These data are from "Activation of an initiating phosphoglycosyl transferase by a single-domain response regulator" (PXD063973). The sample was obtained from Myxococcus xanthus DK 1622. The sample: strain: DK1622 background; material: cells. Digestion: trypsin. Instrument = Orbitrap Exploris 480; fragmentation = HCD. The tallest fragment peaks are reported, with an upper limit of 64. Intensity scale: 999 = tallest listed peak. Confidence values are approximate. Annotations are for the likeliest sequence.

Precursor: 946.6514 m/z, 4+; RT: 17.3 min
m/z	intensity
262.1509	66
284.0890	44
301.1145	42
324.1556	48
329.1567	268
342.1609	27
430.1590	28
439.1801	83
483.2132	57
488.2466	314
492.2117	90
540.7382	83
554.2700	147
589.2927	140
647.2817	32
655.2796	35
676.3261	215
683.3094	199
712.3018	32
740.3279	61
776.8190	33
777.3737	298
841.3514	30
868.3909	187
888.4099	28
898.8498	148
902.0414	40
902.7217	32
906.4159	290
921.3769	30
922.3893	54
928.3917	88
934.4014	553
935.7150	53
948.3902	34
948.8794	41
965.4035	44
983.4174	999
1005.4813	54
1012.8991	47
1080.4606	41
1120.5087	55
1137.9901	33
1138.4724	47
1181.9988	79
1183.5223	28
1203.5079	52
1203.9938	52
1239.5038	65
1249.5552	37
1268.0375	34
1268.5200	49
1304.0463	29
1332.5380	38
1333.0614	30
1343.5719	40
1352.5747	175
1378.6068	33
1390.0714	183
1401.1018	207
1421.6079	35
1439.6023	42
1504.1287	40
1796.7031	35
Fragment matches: 262.15 [y_2 +SR], 488.25 [y_4 +PE], 589.29 [y_5 +T], 676.33 [y_6 +S], 777.37 [y_7 +T], 906.42 [y_8 +E], 1005.48 [y_9 +V], 1120.51 [y_10 +D], 1249.56 [y_11 +E], 1378.61 [y_12 +E], 1182.00 [y_22²⁺], 1239.50 [y_23²⁺ +D], 1304.05 [y_24²⁺ +E], 1352.57 [y_25²⁺ +P], 902.04 [y_25³⁺], 1401.10 [y_26²⁺ +P], 934.40 [y_26³⁺], 329.16 [b_3 +RGD], 554.27 [b_6 +PGA], 683.31 [b_7 +E], 342.16 [b_7²⁺], 740.33 [b_8 +G], 868.39 [b_9 +Q], 983.42 [b_10 +D], 492.21 [b_10²⁺], 1080.46 [b_11 +P], 540.74 [b_11²⁺], 1421.61 [b_14 +PED], 1137.99 [b_23²⁺], 1203.51 [b_24²⁺ +M], 1268.04 [b_25²⁺ +E], 1332.54 [b_26²⁺ +E], 1390.07 [b_27²⁺ +D], 1439.60 [b_28²⁺ +V], 1504.13 [b_29²⁺ +E], 888.41 [y_8-H2O], 1343.57 [y_25-H2O²⁺], 965.40 [b_10-H2O], 483.21 [b_10-H2O²⁺], 1796.70 [b_35-NH3²⁺], 301.11 [internal GQD], 324.16 [internal PPE], 430.16 [internal EGQD], 439.18 [internal DPPE]
Hits:
1) RGDPGAEGQDPPEDGGSEESHGLMEEDVETSTPESR - very strong, 99%
Chemical formula: C150H231N45O68S; Calculated mass: 3782.5722 Da; Matched intensity: 86%; Order not shown by the fragments: R1-D3, P4-A6, G15-L23, P33-E34, S35-R36